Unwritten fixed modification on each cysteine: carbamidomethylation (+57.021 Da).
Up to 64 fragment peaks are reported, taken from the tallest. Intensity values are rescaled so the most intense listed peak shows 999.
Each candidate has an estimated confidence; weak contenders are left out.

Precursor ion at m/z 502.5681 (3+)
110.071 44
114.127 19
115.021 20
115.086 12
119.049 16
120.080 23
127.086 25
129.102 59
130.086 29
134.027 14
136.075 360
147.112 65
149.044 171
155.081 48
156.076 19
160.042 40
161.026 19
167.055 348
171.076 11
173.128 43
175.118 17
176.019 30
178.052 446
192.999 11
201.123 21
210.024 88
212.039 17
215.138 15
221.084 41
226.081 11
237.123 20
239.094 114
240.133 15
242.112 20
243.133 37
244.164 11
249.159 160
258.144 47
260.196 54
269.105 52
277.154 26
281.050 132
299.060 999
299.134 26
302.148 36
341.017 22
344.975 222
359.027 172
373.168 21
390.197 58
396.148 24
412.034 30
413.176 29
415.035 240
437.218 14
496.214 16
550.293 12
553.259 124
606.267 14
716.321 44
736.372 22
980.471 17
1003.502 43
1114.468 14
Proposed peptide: IYPGSGNTYYNEK, high, 90%
Molecular formula: C68H96N16O23 | Share of listed intensity explained: 21% | Bonds covered: 5 of 12 | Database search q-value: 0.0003 | Residues whose order the peaks leave open: I1-Y2, P3-T8, N11-E12
Assigned peaks: immonium Y (136.075); a2 (249.159); y4 (553.259); y1 (147.112); y1-H2O (129.102); y3 (390.197); y2-H2O (258.144); y5 (716.321); y1-NH3 (130.086); b2 (277.154); y3-NH3 (373.168); y10-H2O (1114.468); y11-H2O(2+) (606.267)

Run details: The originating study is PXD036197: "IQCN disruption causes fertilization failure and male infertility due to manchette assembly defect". Biological source: Mus musculus. The sample: strain: C57BL/6J; material: testis; time: 8 weeks of age; extract: calmodulin immunoprecipitation eluate. Protease for the digest: trypsin. Spectra were acquired on Q Exactive HF. Note that fragments of known charge are reported as if singly charged.